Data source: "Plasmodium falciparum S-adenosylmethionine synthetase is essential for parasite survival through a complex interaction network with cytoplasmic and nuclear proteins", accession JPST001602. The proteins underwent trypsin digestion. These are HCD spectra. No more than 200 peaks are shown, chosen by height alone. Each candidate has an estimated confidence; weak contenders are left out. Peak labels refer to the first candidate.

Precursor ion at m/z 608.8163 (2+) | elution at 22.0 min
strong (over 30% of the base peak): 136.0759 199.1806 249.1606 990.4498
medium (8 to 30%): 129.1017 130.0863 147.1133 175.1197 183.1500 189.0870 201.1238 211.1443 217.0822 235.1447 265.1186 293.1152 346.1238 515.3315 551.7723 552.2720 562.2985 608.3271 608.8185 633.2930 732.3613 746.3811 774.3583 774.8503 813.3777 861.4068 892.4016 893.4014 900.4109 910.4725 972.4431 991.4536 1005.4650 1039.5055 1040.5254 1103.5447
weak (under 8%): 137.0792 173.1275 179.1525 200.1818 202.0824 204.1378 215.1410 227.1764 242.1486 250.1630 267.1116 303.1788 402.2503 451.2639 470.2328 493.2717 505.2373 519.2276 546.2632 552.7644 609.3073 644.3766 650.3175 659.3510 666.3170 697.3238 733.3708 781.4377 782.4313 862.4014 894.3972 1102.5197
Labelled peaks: 175.12 is y1 | 546.26 is y4 | 659.35 is y5 | 746.38 is y6 | 861.41 is y7 | 990.45 is y8 | 1103.54 is y9 | 227.18 is b2 | 972.44 is y8-H2O | 199.18 is a2 | 608.82 is precursor^2 | 200.18 is a2+i | 991.45 is y8+i
Leading candidate: LLEDSLNQER
Confidence in the match: high
Lower-ranked matches: nothing close
Precursor error: +7.0 ppm | Share of listed intensity explained: 24%